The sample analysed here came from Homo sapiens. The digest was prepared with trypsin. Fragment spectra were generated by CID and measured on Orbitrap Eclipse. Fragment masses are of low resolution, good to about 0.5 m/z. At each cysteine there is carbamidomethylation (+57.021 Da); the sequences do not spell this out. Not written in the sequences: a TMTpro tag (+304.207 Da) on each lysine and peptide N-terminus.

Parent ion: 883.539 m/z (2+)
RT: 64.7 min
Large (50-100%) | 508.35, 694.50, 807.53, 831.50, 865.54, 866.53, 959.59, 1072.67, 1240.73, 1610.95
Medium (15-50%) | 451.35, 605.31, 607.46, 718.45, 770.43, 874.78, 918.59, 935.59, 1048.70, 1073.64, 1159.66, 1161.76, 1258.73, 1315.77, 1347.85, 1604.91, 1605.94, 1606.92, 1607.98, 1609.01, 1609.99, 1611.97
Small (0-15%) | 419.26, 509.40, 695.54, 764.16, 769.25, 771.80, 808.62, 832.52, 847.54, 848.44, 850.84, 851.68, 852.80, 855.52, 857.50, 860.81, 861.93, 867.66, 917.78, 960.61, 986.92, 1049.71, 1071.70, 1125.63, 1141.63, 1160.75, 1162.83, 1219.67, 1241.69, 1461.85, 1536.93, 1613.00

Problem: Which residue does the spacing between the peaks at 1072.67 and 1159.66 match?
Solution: The residue matching the gap of 86.99 is serine (S), residue mass 87.03.

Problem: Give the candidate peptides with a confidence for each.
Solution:
- NGEILQISVGK	very strong, 99%

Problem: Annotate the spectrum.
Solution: {"419.26": "b1", "451.35": "y1", "508.35": "y2", "509.40": "y2 13C", "605.31": "b3", "607.46": "y3", "694.50": "y4", "695.54": "y4 13C", "718.45": "b4", "807.53": "y5", "808.62": "y5 13C", "831.50": "b5", "832.52": "b5 13C", "874.78": "precursor-H2O 2+", "917.78": "y6-H2O", "918.59": "y6-NH3", "935.59": "y6", "959.59": "b6", "960.61": "b6 13C", "1048.70": "y7", "1049.71": "y7 13C", "1072.67": "b7", "1073.64": "b7 13C", "1141.63": "b8-H2O", "1159.66": "b8", "1160.75": "b8 13C", "1161.76": "y8", "1162.83": "y8 13C", "1240.73": "b9-H2O", "1258.73": "b9", "1315.77": "b10", "1347.85": "y10"}

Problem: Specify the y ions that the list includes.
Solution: y1, y2, y3, y4, y5, y6, y7, y8 and y10.

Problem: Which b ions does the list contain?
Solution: b1, b3, b4, b5, b6, b7, b8, b9 and b10.

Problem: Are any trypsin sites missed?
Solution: The peptide contains none.